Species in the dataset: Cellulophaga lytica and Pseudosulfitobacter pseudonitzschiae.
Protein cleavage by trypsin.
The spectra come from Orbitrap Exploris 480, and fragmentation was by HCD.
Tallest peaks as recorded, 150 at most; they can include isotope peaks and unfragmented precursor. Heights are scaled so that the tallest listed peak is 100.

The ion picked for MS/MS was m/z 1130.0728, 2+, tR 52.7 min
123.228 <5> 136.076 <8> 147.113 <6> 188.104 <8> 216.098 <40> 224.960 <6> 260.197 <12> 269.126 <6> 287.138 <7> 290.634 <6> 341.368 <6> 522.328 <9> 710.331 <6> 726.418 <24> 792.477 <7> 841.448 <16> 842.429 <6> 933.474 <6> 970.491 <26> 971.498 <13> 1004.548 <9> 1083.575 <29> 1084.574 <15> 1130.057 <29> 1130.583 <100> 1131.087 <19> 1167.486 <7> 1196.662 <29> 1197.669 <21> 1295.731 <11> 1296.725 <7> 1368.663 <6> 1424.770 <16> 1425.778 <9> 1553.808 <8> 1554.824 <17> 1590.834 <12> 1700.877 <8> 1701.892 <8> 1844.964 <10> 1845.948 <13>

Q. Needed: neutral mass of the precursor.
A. The m/z less the proton mass (1.00728), all multiplied by 2, is 2258.131 Da.

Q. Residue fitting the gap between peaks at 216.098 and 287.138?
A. The step is 71.040; alanine (A) has residue mass 71.037 and matches it.

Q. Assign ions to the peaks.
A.
* 147.113 = y1
* 260.197 = y2
* 522.328 = y4
* 726.418 = y6
* 841.448 = y7
* 970.491 = y8
* 1083.575 = y9
* 1196.662 = y10
* 1295.731 = y11
* 1424.770 = y12
* 1553.808 = y13
* 1700.877 = y14
* 216.098 = b2
* 287.138 = b3
* 842.429 = y14-NH3^2+
* 269.126 = b3-H2O
* 188.104 = a2
* 136.076 = immonium Y
* 971.498 = y8 13C
* 1084.574 = y9 13C
* 1197.669 = y10 13C
* 1296.725 = y11 13C
* 1425.778 = y12 13C
* 1701.892 = y14 13C

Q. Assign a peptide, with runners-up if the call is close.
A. NTAQGSFEEVLIEDGFYVLK [fairly confident]